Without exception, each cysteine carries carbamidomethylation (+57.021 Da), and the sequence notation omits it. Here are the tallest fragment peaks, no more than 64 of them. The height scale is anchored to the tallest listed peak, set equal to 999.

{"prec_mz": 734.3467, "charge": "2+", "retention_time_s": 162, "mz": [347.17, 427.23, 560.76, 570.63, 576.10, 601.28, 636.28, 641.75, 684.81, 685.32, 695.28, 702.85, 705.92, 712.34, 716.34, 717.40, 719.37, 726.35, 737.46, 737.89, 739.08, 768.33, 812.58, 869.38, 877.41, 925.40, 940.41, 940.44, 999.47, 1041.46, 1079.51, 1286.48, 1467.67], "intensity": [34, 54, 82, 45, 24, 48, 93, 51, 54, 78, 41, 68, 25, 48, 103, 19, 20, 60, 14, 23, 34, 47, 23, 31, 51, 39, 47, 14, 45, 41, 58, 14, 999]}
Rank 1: VPETTATSNM(ox)SGTR
Probability: 90%
Could also be: none close
Intensity explained: 18% | Backbone bonds with an ion: 6 of 13 | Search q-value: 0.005 | Species: Mus musculus
Fragment annotation: b4+ = 427.23 | y12++ = 636.28 | y13++ = 684.81 | y13++ M+1 = 685.32 | y7+ = 768.33 | y8+ = 869.38 | y9+ = 940.41 | y10+ = 1041.46

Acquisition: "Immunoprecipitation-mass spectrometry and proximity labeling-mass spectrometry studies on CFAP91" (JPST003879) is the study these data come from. Sample origin: Mus musculus. Sample details: method: nanoLC-MS/MS, timsTOF Pro. Protease: trypsin.